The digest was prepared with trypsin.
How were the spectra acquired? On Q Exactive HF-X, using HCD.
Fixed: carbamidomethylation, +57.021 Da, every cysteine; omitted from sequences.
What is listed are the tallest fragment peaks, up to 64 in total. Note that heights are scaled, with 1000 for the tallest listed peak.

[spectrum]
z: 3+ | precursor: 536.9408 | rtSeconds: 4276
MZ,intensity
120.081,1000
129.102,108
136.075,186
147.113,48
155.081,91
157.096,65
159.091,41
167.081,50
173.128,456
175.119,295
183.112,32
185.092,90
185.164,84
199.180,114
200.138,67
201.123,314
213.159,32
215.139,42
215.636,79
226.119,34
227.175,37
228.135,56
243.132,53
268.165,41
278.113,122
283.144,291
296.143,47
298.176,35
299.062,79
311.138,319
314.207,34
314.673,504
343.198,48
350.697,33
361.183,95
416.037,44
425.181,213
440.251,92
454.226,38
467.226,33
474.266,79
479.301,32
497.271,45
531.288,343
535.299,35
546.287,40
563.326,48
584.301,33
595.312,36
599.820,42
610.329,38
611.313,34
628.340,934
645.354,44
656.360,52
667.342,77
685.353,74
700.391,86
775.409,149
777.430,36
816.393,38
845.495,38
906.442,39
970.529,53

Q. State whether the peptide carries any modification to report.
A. No, none to report.

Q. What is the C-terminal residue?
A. Arginine (R)

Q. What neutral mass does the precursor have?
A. Evaluating 3 × (m/z − 1.00728) gives 1607.801 Da.

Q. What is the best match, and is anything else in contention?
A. TVLSGGSTMFPGIADR [99%]

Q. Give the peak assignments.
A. 120.081 immonium F, 628.340 y6, 314.673 y6²⁺, 173.128 a2, 531.288 y5, 201.123 b2, 175.119 y1, 775.409 y7, 361.183 y3, 440.251 b5-H2O, 155.081 internal PG, 185.164 internal VL-CO, 474.266 y4, 685.353 b8-H2O, 497.271 b6-H2O, 268.165 internal PGI, 906.442 y8, 610.329 y6-H2O, 454.226 internal PGIAD, 816.393 b9-H2O, 314.207 b3, 611.313 y6-NH3, 584.301 b7-H2O, 183.112 b2-H2O, 213.159 internal VL